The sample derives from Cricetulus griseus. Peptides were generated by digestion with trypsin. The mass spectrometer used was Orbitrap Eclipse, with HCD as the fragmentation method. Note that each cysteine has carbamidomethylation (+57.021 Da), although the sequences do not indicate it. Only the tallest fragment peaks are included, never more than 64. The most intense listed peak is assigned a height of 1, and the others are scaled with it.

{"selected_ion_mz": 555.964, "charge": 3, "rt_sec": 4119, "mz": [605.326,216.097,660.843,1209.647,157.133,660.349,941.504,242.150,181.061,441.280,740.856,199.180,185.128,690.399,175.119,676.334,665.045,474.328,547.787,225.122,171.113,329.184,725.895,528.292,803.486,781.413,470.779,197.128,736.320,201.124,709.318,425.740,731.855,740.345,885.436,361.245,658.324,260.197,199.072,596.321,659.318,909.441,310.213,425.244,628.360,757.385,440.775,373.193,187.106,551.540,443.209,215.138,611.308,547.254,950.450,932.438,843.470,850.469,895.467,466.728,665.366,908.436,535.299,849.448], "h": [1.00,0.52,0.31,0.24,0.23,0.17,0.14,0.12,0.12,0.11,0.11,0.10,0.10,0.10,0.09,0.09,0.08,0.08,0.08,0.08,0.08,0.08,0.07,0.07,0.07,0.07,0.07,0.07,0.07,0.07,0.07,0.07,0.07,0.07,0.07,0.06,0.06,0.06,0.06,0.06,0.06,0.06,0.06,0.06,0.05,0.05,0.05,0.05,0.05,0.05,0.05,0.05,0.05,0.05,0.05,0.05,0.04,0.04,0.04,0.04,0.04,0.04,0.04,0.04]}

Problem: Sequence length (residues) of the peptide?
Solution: Residue count: 15.

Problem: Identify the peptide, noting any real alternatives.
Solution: SQLQPGDHLTDITLK
Posterior probability: 99%

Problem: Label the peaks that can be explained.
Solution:
260.197 → y2
361.245 → y3
474.328 → y4
690.399 → y6
803.486 → y7
470.779 → y8^2
528.292 → y9^2
1209.647 → y11
605.326 → y11^2
725.895 → y13^2
216.097 → b2
329.184 → b3
611.308 → b6
547.787 → y10-18^2
596.321 → y11-18^2
660.349 → y12-18^2
660.843 → y12-17^2
781.413 → y14-17^2
199.072 → b2-17
709.318 → b7-17
197.128 → int(LT-18)
215.138 → int(LT)
242.150 → int(QL)

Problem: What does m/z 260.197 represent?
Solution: m/z 260.197 represents y2, namely the last 2 residues (LK), charge 1+.

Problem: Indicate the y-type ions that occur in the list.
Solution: y2, y3, y4, y6, y7, y8, y9, y11 and y13.

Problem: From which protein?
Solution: Lysine--tRNA ligase (KARS1, P37879), residues 113 to 127.

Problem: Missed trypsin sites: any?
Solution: No missed cleavages.